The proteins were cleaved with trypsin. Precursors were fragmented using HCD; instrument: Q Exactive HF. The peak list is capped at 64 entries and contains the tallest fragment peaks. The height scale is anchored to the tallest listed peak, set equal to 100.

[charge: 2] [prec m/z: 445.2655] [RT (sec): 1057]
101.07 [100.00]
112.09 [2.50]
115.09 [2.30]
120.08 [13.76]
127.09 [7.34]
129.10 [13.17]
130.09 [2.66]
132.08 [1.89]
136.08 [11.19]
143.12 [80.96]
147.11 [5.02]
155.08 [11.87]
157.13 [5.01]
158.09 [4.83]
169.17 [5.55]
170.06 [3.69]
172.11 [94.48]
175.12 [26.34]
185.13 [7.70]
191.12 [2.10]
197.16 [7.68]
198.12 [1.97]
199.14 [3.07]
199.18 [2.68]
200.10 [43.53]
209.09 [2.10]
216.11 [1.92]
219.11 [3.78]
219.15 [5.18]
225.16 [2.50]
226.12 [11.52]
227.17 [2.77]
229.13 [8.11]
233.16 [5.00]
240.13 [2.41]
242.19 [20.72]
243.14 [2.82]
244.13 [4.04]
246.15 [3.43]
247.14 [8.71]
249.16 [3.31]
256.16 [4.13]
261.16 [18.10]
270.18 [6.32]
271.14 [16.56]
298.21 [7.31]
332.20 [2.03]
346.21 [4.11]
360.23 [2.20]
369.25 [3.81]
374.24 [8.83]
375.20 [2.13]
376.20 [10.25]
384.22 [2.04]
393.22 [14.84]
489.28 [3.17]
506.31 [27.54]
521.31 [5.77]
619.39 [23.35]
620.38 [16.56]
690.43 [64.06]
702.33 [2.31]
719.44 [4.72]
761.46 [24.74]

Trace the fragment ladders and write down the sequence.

The precursor m/z of 445.2655 at charge 2+ translates to a neutral mass of 888.516 Da.

y ladder (C-terminus first), start = water + proton (19.018):
y1 175.12: +156.10 = R
y2 246.15: +71.03 = A
y3 393.22: +147.07 = F
y4 506.31: +113.09 = L/I
y5 619.39: +113.08 = L/I
y6 690.43: +71.04 = A
y7 761.46: +71.03 = A
From the last y ion to the intact peptide (MH+): 128.06 = A with the terminal +57.02

b ladder from the N-terminus, baseline proton = 1.007:
b2 200.10: +199.09 = a mass that would fit A + Q
b3 271.14: +71.04 = A
b4 384.22: +113.08 = L/I

Result: (cam)-AAALLFAR, 888.518 Da (calculated). Note that the steps do not separate L from I.

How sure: fairly confident, 85%
Ion assignments: 101.07 (a1); 112.09 (Imm-R-NH3); 120.08 (Imm-F); 157.13 (int AL-CO); 158.09 (y1-NH3); 172.11 (a2); 175.12 (y1); 185.13 (int AL); 191.12 (int FA-CO); 199.18 (int LL-CO); 200.10 (b2); 219.11 (int FA); 227.17 (int LL); 229.13 (y2-NH3); 243.14 (a3); 246.15 (y2); 256.16 (int AAL); 271.14 (b3); 298.21 (int ALL); 332.20 (int LFA); 369.25 (int AALL); 376.20 (y3-NH3); 384.22 (b4); 393.22 (y3); 489.28 (y4-NH3); 506.31 (y4); 619.39 (y5); 690.43 (y6); 761.46 (y7)